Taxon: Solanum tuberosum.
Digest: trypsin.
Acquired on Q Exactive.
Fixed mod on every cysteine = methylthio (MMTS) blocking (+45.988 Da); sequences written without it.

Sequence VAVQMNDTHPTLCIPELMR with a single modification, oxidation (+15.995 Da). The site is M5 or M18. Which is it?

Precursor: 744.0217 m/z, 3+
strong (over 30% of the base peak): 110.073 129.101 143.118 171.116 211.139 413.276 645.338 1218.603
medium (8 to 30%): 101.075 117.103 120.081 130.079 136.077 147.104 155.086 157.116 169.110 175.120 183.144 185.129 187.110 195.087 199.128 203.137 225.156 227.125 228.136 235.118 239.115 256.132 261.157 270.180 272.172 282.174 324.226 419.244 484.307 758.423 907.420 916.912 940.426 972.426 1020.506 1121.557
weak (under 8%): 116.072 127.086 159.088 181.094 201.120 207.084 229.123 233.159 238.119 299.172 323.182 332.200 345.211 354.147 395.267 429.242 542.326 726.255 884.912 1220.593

So it is M5: VAVQM[+15.9949]NDTHPTLCIPELMR. M5 accounts for y5 at 645.338, y7 at 907.420 and y10 at 1218.603, which M18 cannot do.

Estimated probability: 99%
What each peak is: 110.073 is immonium H, 143.118 is a2, 175.120 is y1, 228.136 is internal VQ, 235.118 is internal HP, 239.115 is internal TH, 270.180 is b3, 299.172 is internal AVQ, 419.244 is y3, 645.338 is y5, 758.423 is y6, 884.912 is y15-CH4SO++, 907.420 is y7, 916.912 is y15++, 972.426 is y16-NH3++, 1020.506 is y8, 1121.557 is y9, 1218.603 is y10